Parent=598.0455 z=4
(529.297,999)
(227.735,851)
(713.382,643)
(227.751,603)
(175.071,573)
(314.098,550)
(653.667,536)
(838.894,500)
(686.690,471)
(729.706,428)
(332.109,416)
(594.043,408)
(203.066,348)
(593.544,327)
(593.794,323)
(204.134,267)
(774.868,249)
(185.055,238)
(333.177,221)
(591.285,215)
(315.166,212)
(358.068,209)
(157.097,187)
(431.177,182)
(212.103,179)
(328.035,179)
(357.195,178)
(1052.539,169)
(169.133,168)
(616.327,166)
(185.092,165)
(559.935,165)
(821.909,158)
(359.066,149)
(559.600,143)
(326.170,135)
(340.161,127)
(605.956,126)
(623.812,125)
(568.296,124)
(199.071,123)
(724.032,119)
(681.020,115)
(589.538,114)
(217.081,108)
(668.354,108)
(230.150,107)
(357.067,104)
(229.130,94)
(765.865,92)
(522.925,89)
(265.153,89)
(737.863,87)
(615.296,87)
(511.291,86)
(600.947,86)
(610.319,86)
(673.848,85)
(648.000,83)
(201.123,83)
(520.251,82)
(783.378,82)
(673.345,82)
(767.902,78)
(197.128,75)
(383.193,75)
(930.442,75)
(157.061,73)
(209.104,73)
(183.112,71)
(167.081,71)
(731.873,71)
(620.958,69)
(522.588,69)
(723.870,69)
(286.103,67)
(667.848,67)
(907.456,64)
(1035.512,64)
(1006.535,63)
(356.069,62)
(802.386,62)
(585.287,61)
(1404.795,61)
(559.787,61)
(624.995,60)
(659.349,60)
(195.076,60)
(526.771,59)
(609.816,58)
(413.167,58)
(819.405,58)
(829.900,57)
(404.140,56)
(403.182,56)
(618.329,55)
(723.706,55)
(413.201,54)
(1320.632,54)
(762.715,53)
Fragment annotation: 204.13 y2, 333.18 y3, 529.30 y5, 265.15 y5++, 616.33 y6, 713.38 y7, 357.20 y7++, 1052.54 y10, 526.77 y10++, 821.91 y16++, 653.67 y19+++, 686.69 y20+++, 729.71 y21+++, 203.07 b2, 332.11 b3, 431.18 b4, 774.87 b15++, 838.89 b16++, 559.60 b16+++, 620.96 b18+++, 315.17 y3-H2O, 511.29 y5-H2O, 1035.51 y10-NH3, 185.06 b2-H2O, 314.10 b3-H2O, 413.17 b4-H2O, 765.87 b15-H2O++, 175.07 a2, 403.18 a4, 593.54 precursor-H2O++++, 593.79 precursor-NH3++++, 157.10 internal GV, 167.08 internal PS-H2O, 169.13 internal PV-CO, 185.09 internal PS, 197.13 internal PV, 199.07 internal SE-H2O, 209.10 internal HA, 212.10 internal PN, 217.08 internal SE, 230.15 internal TK, 326.17 internal PVE, 340.16 internal PNQ, 383.19 internal PEGV, 413.20 internal SPVE, 520.25 internal PEGVH, 591.29 internal PEGVHA, 559.94 b16+++ 13C, 594.04 precursor-NH3++++ 13C
Interpretation: DSEVSTKPEGVHAPNQPSPVEGK (confidence 0.99)
Mods: none
Calculated mass: 2388.1557 Da
Mass error: -1.2 ppm
Share of listed intensity explained: 67%
Bonds covered: 11 of 22
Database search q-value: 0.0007
Precursor neutral mass: 2388.153 Da
Order taken from the database: D1-S2, S5-K7, P8-A13, P14-N15, P19-V20, G22-K23

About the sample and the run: Enzyme used for proteolysis: trypsin. Fragmented by HCD.